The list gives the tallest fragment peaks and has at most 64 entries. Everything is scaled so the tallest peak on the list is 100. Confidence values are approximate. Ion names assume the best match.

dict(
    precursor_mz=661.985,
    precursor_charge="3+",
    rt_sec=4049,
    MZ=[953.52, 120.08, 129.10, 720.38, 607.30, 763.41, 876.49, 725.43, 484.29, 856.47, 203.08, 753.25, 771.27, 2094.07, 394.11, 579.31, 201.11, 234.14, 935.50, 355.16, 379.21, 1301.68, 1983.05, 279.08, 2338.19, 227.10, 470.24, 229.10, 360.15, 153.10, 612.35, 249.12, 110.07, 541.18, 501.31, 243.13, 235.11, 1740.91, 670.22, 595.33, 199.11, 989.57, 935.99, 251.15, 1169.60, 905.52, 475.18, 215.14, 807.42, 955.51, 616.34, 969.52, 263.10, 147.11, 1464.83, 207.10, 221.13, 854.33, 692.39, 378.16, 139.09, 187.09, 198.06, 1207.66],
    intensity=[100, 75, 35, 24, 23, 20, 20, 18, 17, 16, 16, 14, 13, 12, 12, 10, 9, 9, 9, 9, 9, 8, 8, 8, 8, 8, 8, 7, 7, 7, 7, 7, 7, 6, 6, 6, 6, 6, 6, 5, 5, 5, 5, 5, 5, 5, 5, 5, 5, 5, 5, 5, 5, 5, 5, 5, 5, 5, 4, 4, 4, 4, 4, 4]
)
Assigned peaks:
ion	m/z
imm. H	110.07
imm. F	120.08
y1-H2O	129.10
y1	147.11
int(PM-CO)	201.11
int(TF-CO)	221.13
int(PM)	229.10
y2	234.14
int(DF-CO)	235.11
int(TF)	249.12
int(HI)	251.15
int(DF)	263.10
b2	279.08
int(FET-H2O)	360.15
int(FET)	378.16
int(LQH)	379.21
b3	394.11
int(PMLQ)	470.24
y4	484.29
b4	541.18
int(PMLQH)	607.30
y5	612.35
b5	670.22
int(PMLQHI)	720.38
y6	725.43
b6-H2O	753.25
b6	771.27
b7-CH4SO	854.33
y7	856.47
y8	953.52
Rank 1: M[+15.9949]MDFETFLPMLQHISK
P(correct): 65%
Competing matches: MM[+15.9949]DFETFLPMLQHISK, 30%
Neutral mass: 1982.933 Da

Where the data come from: The biological source of the sample is Mus musculus. Sample conditions: material: heart. Peptides were produced with trypsin as the protease. Note that the instrument was Q Exactive.